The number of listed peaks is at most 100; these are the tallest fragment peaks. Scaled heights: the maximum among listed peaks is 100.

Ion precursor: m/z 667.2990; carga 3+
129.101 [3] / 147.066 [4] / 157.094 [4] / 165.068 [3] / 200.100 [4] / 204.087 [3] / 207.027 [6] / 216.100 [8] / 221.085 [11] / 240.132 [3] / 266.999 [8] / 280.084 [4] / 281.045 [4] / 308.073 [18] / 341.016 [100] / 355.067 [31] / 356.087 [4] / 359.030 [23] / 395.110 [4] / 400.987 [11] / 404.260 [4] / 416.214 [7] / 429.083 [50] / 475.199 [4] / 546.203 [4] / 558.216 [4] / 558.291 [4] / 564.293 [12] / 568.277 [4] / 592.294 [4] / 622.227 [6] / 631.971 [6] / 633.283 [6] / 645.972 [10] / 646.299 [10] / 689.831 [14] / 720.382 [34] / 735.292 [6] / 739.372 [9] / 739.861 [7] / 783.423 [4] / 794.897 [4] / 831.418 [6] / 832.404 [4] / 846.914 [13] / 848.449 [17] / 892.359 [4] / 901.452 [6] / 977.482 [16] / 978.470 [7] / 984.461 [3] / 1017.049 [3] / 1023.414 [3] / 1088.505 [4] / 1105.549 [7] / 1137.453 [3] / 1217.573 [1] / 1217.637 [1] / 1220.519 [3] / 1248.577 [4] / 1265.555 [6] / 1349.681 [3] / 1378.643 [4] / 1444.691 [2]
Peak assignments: y1-18 (129.101), b2 (308.073), b3 (395.110), y3 (404.260), y7-17(2+) (416.214), int. C[Carbamidomethyl]SQV (475.199), y4 (564.293), b5 (622.227), y10(2+) (633.283), y11(2+) (689.831), y6 (720.382), y12(2+) (739.372), y13-17(2+) (794.897), y7-17 (831.418), y14(2+) (846.914), y7 (848.449), y8 (977.482), b8 (1023.414), y9-17 (1088.505), y9 (1105.549), y10 (1265.555), y11 (1378.643)
Putative peptide: M[Oxidation]C[Carbamidomethyl]SQVLC[Carbamidomethyl]QEQGVC[Carbamidomethyl]TRK (0.99)
Mods: oxidation on M1, carbamidomethylation on C2, carbamidomethylation on C7 and carbamidomethylation on C13
Precursor error: +0.4 ppm
Explained intensity: 34%
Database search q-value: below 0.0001
Source protein: Hyaluronidase (SPAM1, A0A8D0XRK2)
Neutral mass: 1998.875 Da

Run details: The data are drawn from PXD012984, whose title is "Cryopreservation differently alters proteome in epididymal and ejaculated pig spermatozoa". The sample analysed here came from Sus scrofa domesticus. The study compares the proteome of fresh and frozen-thawed boar spermatozoa taken from the cauda epididymis and from the ejaculate of the same boars, which differ in how well they survive freezing. Four sperm sources (fresh and frozen-thawed, epididymal and ejaculated) were quantified by SWATH with three technical replicates each. Experimental condition: material: spermatozoa. Protease: trypsin. The spectra were recorded on TripleTOF 5600.